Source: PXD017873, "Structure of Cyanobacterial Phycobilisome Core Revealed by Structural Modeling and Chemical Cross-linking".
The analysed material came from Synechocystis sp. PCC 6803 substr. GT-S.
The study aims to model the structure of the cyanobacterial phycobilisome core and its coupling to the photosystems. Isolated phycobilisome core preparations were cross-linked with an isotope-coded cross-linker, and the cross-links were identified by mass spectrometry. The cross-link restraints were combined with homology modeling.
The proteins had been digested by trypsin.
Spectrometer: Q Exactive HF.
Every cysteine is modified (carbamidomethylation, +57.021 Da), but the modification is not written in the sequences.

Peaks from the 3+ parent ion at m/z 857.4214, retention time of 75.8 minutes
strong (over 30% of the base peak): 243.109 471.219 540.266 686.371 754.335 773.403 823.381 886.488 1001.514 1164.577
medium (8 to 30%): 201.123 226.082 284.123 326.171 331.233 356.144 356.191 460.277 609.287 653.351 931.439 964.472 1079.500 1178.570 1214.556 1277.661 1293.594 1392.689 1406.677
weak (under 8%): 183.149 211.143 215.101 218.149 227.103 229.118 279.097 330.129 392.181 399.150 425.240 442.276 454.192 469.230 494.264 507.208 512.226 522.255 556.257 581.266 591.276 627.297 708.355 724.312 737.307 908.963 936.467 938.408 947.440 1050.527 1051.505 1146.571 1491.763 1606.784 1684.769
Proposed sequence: NQIDPGEPLDVDIYDLSPEELAK, probability 0.99
Chemical formula: C113H176N26O42; Monoisotopic mass: 2569.2435 Da; Share of listed intensity explained: 89%; Bond coverage: 16 of 22; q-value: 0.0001; Source protein: Glutamine synthetase (glnA, P77961); Position in protein: 388-410; Taxon: Synechocystis sp.; Observed mass: 2569.242 Da; Residues the ladder does not order: N1-Q2, P5-E7, P8-L9, P18-E19, A22-K23
Labelled peaks:
218.149 → y2
331.233 → y3
460.277 → y4
686.371 → y6
773.403 → y7
886.488 → y8
1001.514 → y9
1164.577 → y10
1277.661 → y11
1392.689 → y12
1491.763 → y13
1606.784 → y14
908.963 → y16++
1050.527 → y19++
243.109 → b2
356.191 → b3
471.219 → b4
754.335 → b7
964.472 → b9
1079.500 → b10
1178.570 → b11
1293.594 → b12
1406.677 → b13
1684.769 → b15
201.123 → y2-NH3
1146.571 → y10-H2O
226.082 → b2-NH3
454.192 → b4-NH3
737.307 → b7-NH3
947.440 → b9-NH3
1051.505 → a10
183.149 → internal PL-CO
211.143 → internal PL
215.101 → internal DV
227.103 → internal EP
229.118 → internal ID
279.097 → internal YD
284.123 → internal PGE
326.171 → internal IDP
330.129 → internal DVD
356.144 → internal PEE
392.181 → internal DIY
399.150 → internal DPGE
425.240 → internal PLDV
469.230 → internal PEEL
494.264 → internal PGEPL
507.208 → internal DIYD
540.266 → internal PLDVD
609.287 → internal PGEPLD
653.351 → internal PLDVDI